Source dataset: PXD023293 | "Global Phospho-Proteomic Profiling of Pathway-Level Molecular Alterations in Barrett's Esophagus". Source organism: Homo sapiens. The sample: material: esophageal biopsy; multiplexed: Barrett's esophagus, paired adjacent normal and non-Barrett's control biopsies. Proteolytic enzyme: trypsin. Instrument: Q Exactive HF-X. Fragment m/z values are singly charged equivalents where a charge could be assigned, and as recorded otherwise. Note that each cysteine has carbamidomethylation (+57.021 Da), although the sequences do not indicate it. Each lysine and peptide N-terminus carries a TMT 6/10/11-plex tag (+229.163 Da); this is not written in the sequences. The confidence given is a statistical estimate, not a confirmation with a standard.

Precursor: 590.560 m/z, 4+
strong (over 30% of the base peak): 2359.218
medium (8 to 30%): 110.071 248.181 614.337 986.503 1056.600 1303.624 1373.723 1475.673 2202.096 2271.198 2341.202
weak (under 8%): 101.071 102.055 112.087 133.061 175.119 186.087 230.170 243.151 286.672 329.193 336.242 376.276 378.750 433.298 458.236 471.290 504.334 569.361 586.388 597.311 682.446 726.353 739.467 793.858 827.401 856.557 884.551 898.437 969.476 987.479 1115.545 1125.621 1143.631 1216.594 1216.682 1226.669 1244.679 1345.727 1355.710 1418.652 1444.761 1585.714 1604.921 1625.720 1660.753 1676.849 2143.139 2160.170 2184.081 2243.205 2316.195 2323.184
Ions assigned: 101.071 (Q immonium) | 102.055 (E immonium) | 112.087 (R-NH3 immonium) | 175.119 (y_1) | 186.087 (internal-GQ) | 230.170 (whole tag) | 243.151 (y_4²⁺) | 329.193 (y_3) | 378.750 (b_5²⁺) | 458.236 (y_8²⁺) | 471.290 (b_7²⁺) | 569.361 (b_3-NH3) | 586.388 (b_3) | 597.311 (y_5-NH3) | 614.337 (y_5) | 682.446 (b_4-NH3) | 726.353 (y_6-NH3) | 739.467 (b_5-NH3) | 793.858 (y_15-NH3²⁺) | 827.401 (y_7-NH3) | 856.557 (a_6) | 884.551 (b_6) | 898.437 (y_8-NH3) | 969.476 (y_9-NH3) | 986.503 (y_9) | 987.479 (y_19²⁺) | 1056.600 (b_8) | 1115.545 (y_10) | 1125.621 (b_9-H2O) | 1143.631 (b_9) | 1216.594 (y_11) | 1216.682 (a_10) | 1226.669 (b_10-H2O) | 1244.679 (b_10) | 1303.624 (y_12) | 1345.727 (a_11) | 1355.710 (b_11-H2O) | 1373.723 (b_11) | 1418.652 (y_13) | 1444.761 (b_12) | 1475.673 (y_14) | 1585.714 (y_15-H2O) | 1660.753 (y_16) | 2359.218 (parent)
Leading candidate: RLSLGQGDSTEAATEERGPR (prob. 99%)
Elemental formula: C93[13C]4H164N31[15N]O36
Calculated mass: 2358.2091 Da
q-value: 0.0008
Source protein: Protein FAM83H (FAM83H, Q6ZRV2)
Position in protein: 1001-1020
Observed mass: 2358.211 Da
Order not shown by the fragments: L2-S3, A13-E15, G18-P19